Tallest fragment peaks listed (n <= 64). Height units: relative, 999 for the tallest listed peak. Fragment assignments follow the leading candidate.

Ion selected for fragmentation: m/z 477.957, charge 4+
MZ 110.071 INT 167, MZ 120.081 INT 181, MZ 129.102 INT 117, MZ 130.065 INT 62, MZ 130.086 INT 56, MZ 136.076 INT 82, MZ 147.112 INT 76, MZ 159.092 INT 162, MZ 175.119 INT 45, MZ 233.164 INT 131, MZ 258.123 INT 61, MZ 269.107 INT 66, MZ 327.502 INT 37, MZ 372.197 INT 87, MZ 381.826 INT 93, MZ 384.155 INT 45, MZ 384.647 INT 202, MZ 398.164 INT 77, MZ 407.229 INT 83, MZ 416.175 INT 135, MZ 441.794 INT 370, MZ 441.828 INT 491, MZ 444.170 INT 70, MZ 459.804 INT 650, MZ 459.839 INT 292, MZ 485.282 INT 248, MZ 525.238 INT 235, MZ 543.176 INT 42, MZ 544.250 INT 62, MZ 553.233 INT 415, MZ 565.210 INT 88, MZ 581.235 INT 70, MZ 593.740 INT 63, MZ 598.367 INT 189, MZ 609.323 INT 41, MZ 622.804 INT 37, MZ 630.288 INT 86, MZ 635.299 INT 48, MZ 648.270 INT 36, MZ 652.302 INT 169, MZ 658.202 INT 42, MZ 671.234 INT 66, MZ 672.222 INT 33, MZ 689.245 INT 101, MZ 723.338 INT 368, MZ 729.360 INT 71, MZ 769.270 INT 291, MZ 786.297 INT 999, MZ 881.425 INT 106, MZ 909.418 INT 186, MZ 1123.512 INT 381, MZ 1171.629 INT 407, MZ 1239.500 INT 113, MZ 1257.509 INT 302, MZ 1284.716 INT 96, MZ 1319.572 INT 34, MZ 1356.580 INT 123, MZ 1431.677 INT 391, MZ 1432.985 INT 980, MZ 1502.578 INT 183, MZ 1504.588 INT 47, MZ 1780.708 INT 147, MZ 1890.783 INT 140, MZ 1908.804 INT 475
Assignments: 147.112 y1 +K, 407.229 y3 +PY, 689.245 y5 +ED[Cation:Ca], 786.297 y6 +P, 593.740 y9^2+ +WVD, 1257.509 y10 +A, 1356.580 y11 +V, 269.107 b2 +HM, 416.175 b3 +F, 553.233 b4 +H, 652.302 b5 +V, 723.338 b6 +A, 909.418 b7 +W, 1123.512 b9 +VD, 1502.578 b12 +PED[Cation:Ca], 129.102 y1-H2O, 130.086 y1-NH3, 543.176 y4-NH3, 671.234 y5-H2O, 672.222 y5-NH3, 769.270 y6-NH3, 384.647 y6-H2O^2+, 1239.500 y10-H2O, 398.164 b3-H2O, 525.238 a4, 881.425 a7, 1908.804 precursor, 258.123 int(AW), 110.071 H immonium, 120.081 F immonium, 136.076 Y immonium, 159.092 W immonium
Putative IDs: {"HMFHVAWVDPEDPYK + a calcium ion in place of two protons (+37.947 Da) (site open)": 0.90}

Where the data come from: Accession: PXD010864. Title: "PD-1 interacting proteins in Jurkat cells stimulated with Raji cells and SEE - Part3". organism=Homo sapiens. Experimental condition: strain: Jurkat T cells with Raji B cells; material: cell lysate; extract: Strep-Tactin affinity purification of PD-1 complexes. The protease used was trypsin. Instrument: Orbitrap Fusion Lumos. Note that fragments of known charge are reported as if singly charged.